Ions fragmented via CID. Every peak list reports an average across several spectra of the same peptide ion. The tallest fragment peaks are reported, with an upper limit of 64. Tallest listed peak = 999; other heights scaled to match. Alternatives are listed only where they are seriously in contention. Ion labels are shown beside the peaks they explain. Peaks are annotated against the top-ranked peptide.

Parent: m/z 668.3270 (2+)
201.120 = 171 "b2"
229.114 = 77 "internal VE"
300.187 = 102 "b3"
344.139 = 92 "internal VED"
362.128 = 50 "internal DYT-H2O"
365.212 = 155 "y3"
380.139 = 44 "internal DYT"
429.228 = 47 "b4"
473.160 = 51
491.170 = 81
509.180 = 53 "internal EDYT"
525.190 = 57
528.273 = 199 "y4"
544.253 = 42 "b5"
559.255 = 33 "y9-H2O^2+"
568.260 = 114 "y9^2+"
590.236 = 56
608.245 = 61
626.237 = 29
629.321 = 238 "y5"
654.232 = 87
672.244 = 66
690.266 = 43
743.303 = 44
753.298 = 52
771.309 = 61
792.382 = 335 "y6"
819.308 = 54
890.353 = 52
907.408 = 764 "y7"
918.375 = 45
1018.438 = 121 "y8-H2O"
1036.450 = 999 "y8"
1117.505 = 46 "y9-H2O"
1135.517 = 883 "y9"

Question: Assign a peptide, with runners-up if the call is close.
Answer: SIVEDYTYFAK
Chance of being right: 0.99
Other candidates: none found

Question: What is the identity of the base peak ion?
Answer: The ion observed at m/z 1036.450 is y8. It represents the last 8 residues (EDYTYFAK), charge 1+.

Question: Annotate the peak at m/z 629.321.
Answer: Ion y5 is the peak at m/z 629.321: the last 5 residues (TYFAK), charge 1+.

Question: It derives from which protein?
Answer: 4-hydroxy-7-methoxy-3-oxo-3,4-dihydro-2H-1,4-benzoxazin-2-yl glucoside beta-D-glucosidase 1, chloroplastic (GLU1, P49235), residues 217 to 227.